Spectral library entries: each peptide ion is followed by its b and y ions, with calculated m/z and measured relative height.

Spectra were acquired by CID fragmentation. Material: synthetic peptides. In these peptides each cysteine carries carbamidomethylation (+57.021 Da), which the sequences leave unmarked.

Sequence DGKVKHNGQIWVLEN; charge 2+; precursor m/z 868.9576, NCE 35
(262.103,0.01) y2, (301.151,0.02) b3, (375.187,0.04) y3, (400.219,0.06) b4, (418.722,0.01) b8^2,
(474.256,0.02) y4, (528.314,0.07) b5, (539.294,0.01) b10^2, (605.304,0.01) y10^2, (632.333,0.05) b11^2,
(660.335,0.08) y5, (665.373,0.05) b6, (669.352,0.01) y11^2, (681.867,0.26) b12^2, (738.410,0.39) b13^2,
(773.419,0.03) y6, (779.416,0.07) b7, (782.933,0.05) y13^2, (802.931,1.00) b14^2, (811.444,0.56) y14^2,
(836.437,0.10) b8, (901.478,0.01) y7, (958.499,0.01) y8, (964.496,0.06) b9, (1072.542,0.02) y9,
(1077.580,0.19) b10, (1209.601,0.10) y10, (1263.659,0.11) b11, (1337.696,0.04) y11, (1362.728,0.13) b12,
(1436.765,0.02) y12, (1475.812,0.03) b13, (1564.859,0.01) y13, (1621.881,0.01) y14

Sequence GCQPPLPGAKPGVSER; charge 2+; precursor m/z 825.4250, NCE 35
(304.162,0.01) y2, (346.118,0.01) b3, (391.194,0.03) y3, (422.238,0.01) y8^2, (443.171,0.02) b4,
(450.749,0.01) y9^2, (490.262,0.01) y4, (499.275,0.03) y10^2, (540.224,0.01) b5, (547.283,0.01) y5,
(552.287,0.01) b11^2, (555.817,0.01) y11^2, (604.343,0.04) y12^2, (630.332,0.01) b13^2, (644.336,0.28) y6,
(652.870,1.00) y13^2, (653.308,1.00) b6, (716.899,0.02) y14^2, (738.369,0.02) b15^2, (750.360,0.02) b7,
(772.431,0.11) y7, (807.382,0.34) b8, (843.468,0.01) y8, (878.419,0.04) b9, (900.490,0.02) y9,
(997.543,0.48) y10, (1006.514,0.03) b10, (1103.567,0.01) b11, (1110.627,0.02) y11, (1160.588,0.01) b12,
(1207.679,0.12) y12, (1259.656,0.04) b13, (1304.732,0.15) y13, (1346.688,0.01) b14, (1432.791,0.01) y14,
(1475.731,0.02) b15

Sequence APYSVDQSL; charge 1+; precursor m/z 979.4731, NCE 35
(332.160,0.07) b3, (347.193,0.04) y3, (419.193,0.08) b4, (462.219,0.06) y4, (518.261,0.31) b5,
(561.288,0.10) y5, (633.288,1.00) b6, (648.320,0.23) y6, (761.346,0.95) b7, (811.383,0.20) y7,
(848.378,0.92) b8, (908.436,0.19) y8